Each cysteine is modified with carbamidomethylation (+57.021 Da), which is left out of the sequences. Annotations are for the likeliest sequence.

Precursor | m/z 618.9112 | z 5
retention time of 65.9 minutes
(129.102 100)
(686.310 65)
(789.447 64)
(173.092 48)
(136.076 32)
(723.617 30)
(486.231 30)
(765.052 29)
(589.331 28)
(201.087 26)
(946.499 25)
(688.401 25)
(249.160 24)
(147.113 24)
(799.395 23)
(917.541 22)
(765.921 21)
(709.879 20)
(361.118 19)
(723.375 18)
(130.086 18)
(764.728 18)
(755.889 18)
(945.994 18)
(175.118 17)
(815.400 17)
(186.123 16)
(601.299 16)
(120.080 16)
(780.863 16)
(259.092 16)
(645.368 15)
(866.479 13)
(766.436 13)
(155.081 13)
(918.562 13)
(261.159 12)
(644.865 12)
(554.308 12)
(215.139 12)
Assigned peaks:
ion	m/z
y1 +K	147.113
y5	589.331
y6 +V	688.401
y7 +T	789.447
y8 +K	917.541
y11^2 +EEL	644.865
y13^2 +LE	765.921
y20^3	764.728
b2 +AE	201.087
b4 +ER	486.231
b6 +AE	686.310
b7 +L	799.395
y1-18	129.102
y1-17	130.086
a2	173.092
int GK	186.123
int EE	259.092
int CAE	361.118
y11^2 iso1	645.368
Peptide: AEERAELSEGKCAELEEELKTVTNNLK, 90%
Modified residues: only the fixed ones; Formula: C128H216N36O50S; Calculated mass: 3089.5187 Da; Error: +0.3 ppm; Explained intensity: 60%; Bonds covered: 11 of 26; Protein match: Tropomyosin alpha-1 chain (TPM1, P09493); Protein's organism: Homo sapiens; Neutral mass: 3089.520 Da; Order not fixed by the main ion series: A1-E2, E3-R4, A5-E6, S8-E14, L15-E16, E17-L19, T23-L26

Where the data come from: Sample: Homo sapiens. Enzyme used for proteolysis: trypsin. Fragmentation: HCD.